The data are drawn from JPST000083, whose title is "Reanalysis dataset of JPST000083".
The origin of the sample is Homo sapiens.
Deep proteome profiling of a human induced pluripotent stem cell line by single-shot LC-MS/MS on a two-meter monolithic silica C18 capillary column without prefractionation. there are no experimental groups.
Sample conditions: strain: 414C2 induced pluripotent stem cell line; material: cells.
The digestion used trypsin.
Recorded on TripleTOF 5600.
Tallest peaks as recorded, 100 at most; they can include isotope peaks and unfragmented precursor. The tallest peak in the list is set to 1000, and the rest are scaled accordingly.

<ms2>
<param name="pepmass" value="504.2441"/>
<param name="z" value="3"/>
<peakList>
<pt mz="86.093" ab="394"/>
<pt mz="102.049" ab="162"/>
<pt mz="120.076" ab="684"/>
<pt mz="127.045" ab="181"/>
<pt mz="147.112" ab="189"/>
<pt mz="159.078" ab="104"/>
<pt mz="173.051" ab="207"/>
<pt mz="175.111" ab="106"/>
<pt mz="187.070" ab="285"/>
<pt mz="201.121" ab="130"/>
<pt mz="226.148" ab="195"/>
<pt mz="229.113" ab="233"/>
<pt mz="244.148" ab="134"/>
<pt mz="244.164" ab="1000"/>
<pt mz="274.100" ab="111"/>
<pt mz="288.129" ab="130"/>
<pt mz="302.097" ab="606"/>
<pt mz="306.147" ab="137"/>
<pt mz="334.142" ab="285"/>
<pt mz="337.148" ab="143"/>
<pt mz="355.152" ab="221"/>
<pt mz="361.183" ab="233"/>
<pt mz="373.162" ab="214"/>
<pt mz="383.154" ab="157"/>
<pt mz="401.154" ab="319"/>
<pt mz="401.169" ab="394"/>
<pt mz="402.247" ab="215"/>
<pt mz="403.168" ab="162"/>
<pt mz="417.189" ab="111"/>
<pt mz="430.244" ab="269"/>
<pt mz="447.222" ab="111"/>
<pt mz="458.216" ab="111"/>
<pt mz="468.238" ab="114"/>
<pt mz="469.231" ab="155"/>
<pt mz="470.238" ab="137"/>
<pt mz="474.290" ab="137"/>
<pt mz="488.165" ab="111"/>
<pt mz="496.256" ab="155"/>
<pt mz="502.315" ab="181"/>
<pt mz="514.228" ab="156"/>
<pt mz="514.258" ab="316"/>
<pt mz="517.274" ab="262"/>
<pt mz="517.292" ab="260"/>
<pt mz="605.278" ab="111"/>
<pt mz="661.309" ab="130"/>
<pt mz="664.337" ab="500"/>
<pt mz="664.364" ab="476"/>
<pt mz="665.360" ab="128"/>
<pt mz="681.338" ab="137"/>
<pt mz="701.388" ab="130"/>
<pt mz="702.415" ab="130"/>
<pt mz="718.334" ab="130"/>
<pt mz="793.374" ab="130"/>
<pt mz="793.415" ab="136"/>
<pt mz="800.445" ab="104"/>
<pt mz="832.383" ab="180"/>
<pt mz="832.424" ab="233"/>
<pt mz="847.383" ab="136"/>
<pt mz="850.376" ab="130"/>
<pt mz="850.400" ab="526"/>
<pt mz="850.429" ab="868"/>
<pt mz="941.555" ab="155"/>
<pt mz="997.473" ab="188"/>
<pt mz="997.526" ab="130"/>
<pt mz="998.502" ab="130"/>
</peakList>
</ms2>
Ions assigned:
- y1, 147.11
- y2, 244.16
- y3, 430.24
- y4, 517.27
- y5, 664.34
- y6, 793.37
- y7, 850.40
- y8, 997.47
- b3, 302.10
- b4, 401.17
- b5, 514.26
- b6, 661.31
- b7, 718.33
- b8, 847.38
- y7-H2O, 832.38
- y7-NH3(2+), 417.19
- b4-H2O, 383.15
- a3, 274.10
- int. IFGE, 447.22
- immonium L/I, 86.09
Proposed sequence: GDEVIFGEFSWPK
Confidence: 0.99
Mods: none; Elemental formula: C72H99N15O21; Precursor mass error: -2.3 ppm; Explained intensity: 39%; Bonds covered: 10 of 12; Protein match: Parafibromin (CDC73, Q6P1J9); Position in protein: 22-34; Taxon: Homo sapiens; Stretches of unproven order: G1-E3